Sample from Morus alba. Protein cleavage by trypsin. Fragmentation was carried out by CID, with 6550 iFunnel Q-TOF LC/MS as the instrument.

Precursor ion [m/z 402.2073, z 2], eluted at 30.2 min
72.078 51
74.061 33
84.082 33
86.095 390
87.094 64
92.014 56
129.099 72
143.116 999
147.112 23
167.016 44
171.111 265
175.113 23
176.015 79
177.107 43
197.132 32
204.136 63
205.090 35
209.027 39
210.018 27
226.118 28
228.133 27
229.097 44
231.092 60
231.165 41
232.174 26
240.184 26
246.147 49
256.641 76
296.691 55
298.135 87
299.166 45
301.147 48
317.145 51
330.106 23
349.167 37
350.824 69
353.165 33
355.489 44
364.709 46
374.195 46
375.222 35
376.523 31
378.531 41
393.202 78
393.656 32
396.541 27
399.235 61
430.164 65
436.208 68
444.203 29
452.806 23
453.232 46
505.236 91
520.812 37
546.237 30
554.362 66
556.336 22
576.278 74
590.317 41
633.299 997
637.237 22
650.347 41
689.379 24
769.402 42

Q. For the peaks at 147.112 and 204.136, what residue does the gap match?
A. Between the peaks lies a gap of 57.024, matching glycine (G), for which the residue mass is 57.021.

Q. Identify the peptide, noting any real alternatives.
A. GLGADWGK
ID confidence: 0.95

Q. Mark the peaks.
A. y(1) +K at 147.112 | y(2) +G at 204.136 | y(4) +DW at 505.236 | y(5) +A at 576.278 | y(6) +G at 633.299 | y(6)++ at 317.145 | b(2) +GL at 171.111 | b(3) +G at 228.133 | b(4) +A at 299.166 | a(2) at 143.116 | p-H2O++ at 393.202 | imm. K-NH3 at 84.082 | imm. L/I at 86.095

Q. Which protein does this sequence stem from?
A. Succinate dehydrogenase subunit 5 (L484_003374, W9QQ76, Morus notabilis), residues 215 to 222.

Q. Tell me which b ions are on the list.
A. b2, b3 and b4.

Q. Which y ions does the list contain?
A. y1, y2, y4, y5 and y6.

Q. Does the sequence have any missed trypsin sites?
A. Count: 0.